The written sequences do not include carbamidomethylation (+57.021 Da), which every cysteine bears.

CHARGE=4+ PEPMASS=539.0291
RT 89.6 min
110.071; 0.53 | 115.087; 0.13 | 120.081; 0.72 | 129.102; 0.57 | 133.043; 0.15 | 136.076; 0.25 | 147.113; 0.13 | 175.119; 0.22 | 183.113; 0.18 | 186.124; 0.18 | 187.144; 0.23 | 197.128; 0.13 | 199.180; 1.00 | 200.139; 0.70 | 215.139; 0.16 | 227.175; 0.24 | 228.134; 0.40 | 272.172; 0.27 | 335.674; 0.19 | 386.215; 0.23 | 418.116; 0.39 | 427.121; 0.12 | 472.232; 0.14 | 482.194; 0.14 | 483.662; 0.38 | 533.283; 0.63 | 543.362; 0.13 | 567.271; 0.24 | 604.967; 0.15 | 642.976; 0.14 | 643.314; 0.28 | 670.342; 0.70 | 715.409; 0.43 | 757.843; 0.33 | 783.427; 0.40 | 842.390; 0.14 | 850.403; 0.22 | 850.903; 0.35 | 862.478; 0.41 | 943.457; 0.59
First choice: LLNLGKDDNNLCLHFNPR (confident)
Modified residues: only the fixed ones
Elemental formula: C93H149N29O28S
Matched intensity: 70%
Measured neutral mass: 2152.087 Da
Matched peaks: 110.071 is imm. H, 120.081 is imm. F, 133.043 is imm. C(cam), 175.119 is y_1, 186.124 is internal GK, 199.180 is a_2, 200.139 is internal LN-CO, 227.175 is b_2, 228.134 is internal LN, 272.172 is y_2, 335.674 is y_5++, 386.215 is y_3, 472.232 is y_7++, 533.283 is y_4, 567.271 is y_14+++, 604.967 is y_15+++, 642.976 is y_16+++, 643.314 is y_16+++ isotope, 670.342 is y_5, 757.843 is y_12++, 783.427 is y_6, 850.403 is y_14++, 850.903 is y_14++ isotope, 943.457 is y_7

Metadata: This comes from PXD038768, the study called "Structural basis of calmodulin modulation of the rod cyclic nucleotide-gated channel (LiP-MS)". Biological source: Bos taurus. The sample: material: rod outer segment membranes. Enzyme used for proteolysis: trypsin. The fragmentation method was HCD, and the measurements were made on Orbitrap Exploris 480.